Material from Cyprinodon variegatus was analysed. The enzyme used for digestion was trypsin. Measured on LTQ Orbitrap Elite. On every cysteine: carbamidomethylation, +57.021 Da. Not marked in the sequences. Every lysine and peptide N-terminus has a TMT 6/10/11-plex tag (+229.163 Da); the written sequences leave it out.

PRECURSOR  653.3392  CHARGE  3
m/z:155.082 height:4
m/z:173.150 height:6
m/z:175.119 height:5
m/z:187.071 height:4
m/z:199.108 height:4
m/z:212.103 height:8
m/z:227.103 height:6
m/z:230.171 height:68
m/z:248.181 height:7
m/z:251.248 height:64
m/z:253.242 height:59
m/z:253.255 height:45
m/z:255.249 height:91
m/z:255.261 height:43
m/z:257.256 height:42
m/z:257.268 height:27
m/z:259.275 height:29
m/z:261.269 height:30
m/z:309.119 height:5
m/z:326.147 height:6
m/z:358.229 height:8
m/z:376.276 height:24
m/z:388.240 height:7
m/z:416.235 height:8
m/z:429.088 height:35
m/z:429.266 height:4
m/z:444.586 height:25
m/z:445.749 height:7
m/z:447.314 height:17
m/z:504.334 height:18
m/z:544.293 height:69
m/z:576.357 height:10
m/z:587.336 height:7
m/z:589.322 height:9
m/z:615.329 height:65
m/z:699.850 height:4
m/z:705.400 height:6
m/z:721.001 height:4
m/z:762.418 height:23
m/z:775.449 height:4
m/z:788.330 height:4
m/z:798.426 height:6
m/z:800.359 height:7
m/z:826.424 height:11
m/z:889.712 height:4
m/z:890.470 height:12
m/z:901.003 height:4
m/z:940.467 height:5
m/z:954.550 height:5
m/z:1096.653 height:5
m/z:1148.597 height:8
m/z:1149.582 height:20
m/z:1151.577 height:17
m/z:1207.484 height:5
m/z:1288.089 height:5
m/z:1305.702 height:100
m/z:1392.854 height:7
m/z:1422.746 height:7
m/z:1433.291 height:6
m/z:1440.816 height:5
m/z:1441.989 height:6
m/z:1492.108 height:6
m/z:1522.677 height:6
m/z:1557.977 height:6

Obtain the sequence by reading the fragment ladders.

The precursor is at m/z 653.3392, its charge is 3+, and its neutral mass is 1956.996 Da.

y ladder (C-terminus first), start = water + proton (19.018):
y1 376.276: +357.258 = K(+229.16)
y2 447.314: +71.038 = A
y3 576.357: +129.043 = E
y4 705.400: +129.043 = E
y5 762.418: +57.018 = G
y6 890.470: +128.052 = Q
Beyond the last y ion, up to the whole peptide (MH+): 1067.53 = an unassigned stretch

The b-ion series, read from the N-terminus, with a start of 1.007 (one proton):
b1 358.229: +357.222 = Q with the terminal +229.16
b2 429.266: +71.037 = A
b3 544.293: +115.027 = D
b4 615.329: +71.036 = A
b6 826.424: +211.095 = possibly N + P
b7 940.467: +114.043 = N

Across the two ladders, b 940.467 to the complement of y 890.470: 128.07 = Q

Reading, N- to C-terminus: QADA<gap 211.095>NQQGEEAK (unresolved stretches are given as masses).

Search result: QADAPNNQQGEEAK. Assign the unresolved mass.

The gap of 211.095 is PN, calculated 211.096.
Whole peptide: calculated 1956.991 Da, measured 1956.996.

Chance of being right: 0.99
Explained peaks:
544.293  b3
230.171  cleaved tag
615.329  b4
376.276  y1
762.418  y5
447.314  y2
890.470  y6
826.424  b6
576.357  y3
358.229  b1
587.336  a4
705.400  y4
798.426  a6
326.147  internal-PNN
940.467  b7
429.266  b2